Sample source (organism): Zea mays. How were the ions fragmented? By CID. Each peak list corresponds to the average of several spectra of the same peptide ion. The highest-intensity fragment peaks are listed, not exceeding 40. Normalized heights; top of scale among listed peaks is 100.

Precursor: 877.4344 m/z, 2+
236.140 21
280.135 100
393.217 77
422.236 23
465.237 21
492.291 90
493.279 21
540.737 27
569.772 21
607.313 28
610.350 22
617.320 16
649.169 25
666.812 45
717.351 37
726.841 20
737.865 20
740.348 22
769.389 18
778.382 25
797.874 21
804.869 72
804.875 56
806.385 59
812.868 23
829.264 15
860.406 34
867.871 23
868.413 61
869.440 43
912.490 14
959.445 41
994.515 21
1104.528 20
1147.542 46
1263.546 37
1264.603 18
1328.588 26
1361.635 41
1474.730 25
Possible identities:
  AAHLVDSTNQTGHFQK [very high, 99%]
PTMs: none
Elemental formula: C75H116N24O25
Share of listed intensity explained: 57%
Backbone bonds with an ion: 10 of 15
Stretches of unproven order: S7-T8, N9-Q10, G12-H13, Q15-K16
Ion assignments:
236.140 21 ?
280.135 100 b3
393.217 77 b4
422.236 23 y3
465.237 21 int. HLVD
492.291 90 b5
493.279 21 ?
540.737 27 ?
569.772 21 b11^2
607.313 28 b6
610.350 22 ?
617.320 16 ?
649.169 25 ?
666.812 45 b13^2
717.351 37 y6
726.841 20 ?
737.865 20 y13^2
740.348 22 b14^2
769.389 18 ?
778.382 25 ?
797.874 21 y14-NH3^2
804.869 72 ?
804.875 56 ?
806.385 59 y14^2
812.868 23 ?
829.264 15 ?
860.406 34 ?
867.871 23 ?
868.413 61 precursor-H2O^2
869.440 43 ?
912.490 14 ?
959.445 41 y8
994.515 21 ?
1104.528 20 ?
1147.542 46 y10
1263.546 37 ?
1264.603 18 ?
1328.588 26 ?
1361.635 41 y12
1474.730 25 y13